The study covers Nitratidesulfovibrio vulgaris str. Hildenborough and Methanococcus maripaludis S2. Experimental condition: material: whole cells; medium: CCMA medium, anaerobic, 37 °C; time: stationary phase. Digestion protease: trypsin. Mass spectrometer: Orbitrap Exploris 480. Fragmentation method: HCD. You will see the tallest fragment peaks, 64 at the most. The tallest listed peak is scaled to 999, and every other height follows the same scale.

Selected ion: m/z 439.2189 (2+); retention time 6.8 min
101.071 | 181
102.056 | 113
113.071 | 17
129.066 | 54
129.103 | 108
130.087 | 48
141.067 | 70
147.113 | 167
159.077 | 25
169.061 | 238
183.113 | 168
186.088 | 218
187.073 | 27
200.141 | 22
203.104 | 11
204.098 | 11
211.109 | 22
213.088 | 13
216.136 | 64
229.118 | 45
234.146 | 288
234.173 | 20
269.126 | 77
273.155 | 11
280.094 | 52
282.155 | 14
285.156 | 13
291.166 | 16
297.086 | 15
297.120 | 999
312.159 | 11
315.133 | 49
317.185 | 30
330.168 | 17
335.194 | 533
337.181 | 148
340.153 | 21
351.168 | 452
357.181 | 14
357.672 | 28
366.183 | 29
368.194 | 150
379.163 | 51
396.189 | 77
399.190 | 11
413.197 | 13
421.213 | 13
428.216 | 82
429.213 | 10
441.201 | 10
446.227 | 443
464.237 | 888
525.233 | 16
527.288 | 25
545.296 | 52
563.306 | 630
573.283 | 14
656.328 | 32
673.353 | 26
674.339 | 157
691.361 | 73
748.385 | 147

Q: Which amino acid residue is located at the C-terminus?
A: Lysine (K)

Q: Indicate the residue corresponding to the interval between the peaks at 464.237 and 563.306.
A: The interval measures 99.069 and matches valine (V), residue mass 99.068.

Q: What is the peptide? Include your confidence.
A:
#1 EGQVETSK: 99%

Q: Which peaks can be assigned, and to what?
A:
- b3-H2O, 297.120
- y4, 464.237
- y5, 563.306
- y3, 335.194
- y4-H2O, 446.227
- y2, 234.146
- b2-H2O, 169.061
- int. GQ, 186.088
- Q immonium, 101.071
- y1, 147.113
- y6-NH3, 674.339
- y6-H2O 2+, 337.181
- y7, 748.385
- a1, 102.056
- y1-H2O, 129.103
- b4-H2O, 396.189
- y6, 691.361
- y2-H2O, 216.136
- y5-H2O, 545.296
- b3, 315.133
- y1-NH3, 130.087
- int. VE, 229.118
- y3-H2O, 317.185
- y7-NH3 2+, 366.183
- b2, 187.073
- y6-H2O, 673.353
- a2, 159.077
- int. VE-H2O, 211.109
- int. VET, 330.168
- b5-H2O, 525.233
- y5 2+, 282.155
- int. QVE, 357.181
- int. GQV, 285.156
- y5-H2O 2+, 273.155
- int. VET-H2O, 312.159

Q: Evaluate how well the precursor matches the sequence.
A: The m/z calculates to 439.2167, so the error is +5.0 ppm.

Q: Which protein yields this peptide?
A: Aldehyde:ferredoxin oxidoreductase, tungsten-containing (aor, Q72CV4, Nitratidesulfovibrio vulgaris), residues 465 to 472.